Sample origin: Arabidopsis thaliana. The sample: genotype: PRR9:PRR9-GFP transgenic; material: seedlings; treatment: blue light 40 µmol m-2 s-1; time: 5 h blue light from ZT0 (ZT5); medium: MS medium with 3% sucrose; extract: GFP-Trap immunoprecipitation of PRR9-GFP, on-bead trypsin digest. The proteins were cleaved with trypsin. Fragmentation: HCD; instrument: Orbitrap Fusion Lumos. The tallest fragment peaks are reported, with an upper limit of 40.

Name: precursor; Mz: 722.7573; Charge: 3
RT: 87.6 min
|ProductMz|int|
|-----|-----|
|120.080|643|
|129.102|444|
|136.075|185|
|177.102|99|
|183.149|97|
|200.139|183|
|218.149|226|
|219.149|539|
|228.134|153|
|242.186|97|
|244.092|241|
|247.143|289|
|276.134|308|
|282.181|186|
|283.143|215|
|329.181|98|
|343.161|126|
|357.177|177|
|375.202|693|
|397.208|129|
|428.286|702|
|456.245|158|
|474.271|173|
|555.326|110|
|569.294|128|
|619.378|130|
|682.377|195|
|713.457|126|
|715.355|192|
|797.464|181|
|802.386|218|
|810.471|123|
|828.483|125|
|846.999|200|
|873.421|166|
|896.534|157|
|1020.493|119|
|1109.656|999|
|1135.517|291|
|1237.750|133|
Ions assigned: 218.149 [y(2)] | 428.286 [y(4)] | 713.457 [y(7)] | 828.483 [y(8)] | 1109.656 [y(11)] | 555.326 [y(11)++] | 1237.750 [y(12)] | 619.378 [y(12)++] | 797.464 [y(16)++] | 846.999 [y(17)++] | 896.534 [y(18)++] | 247.143 [b(2)] | 375.202 [b(3)] | 474.271 [b(4)] | 129.102 [y(1)-H2O] | 200.139 [y(2)-H2O] | 810.471 [y(8)-H2O] | 219.149 [a(2)] | 228.134 [QV internal] | 242.186 [LK internal] | 244.092 [GDA internal] | 276.134 [FQ internal] | 282.181 [PAL internal] | 343.161 [VGDA internal] | 357.177 [GDAL internal] | 397.208 [PALD internal] | 569.294 [PALDTA internal] | 120.080 [imm. F]
Likeliest peptide: VFQVVGDALKPALDTALPIAK
Reliability: 0.99
Modified residues: none
Theoretical neutral mass: 2165.2460 Da
Precursor error: +1.9 ppm
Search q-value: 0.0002
Measured neutral mass: 2165.250 Da
Apparently also in the isolation window: YFDFASPWEQR (2+), giving 715.355 [y(5)] | 802.386 [y(6)] | 873.421 [y(7)] | 1020.493 [y(8)] | 1135.517 [y(9)]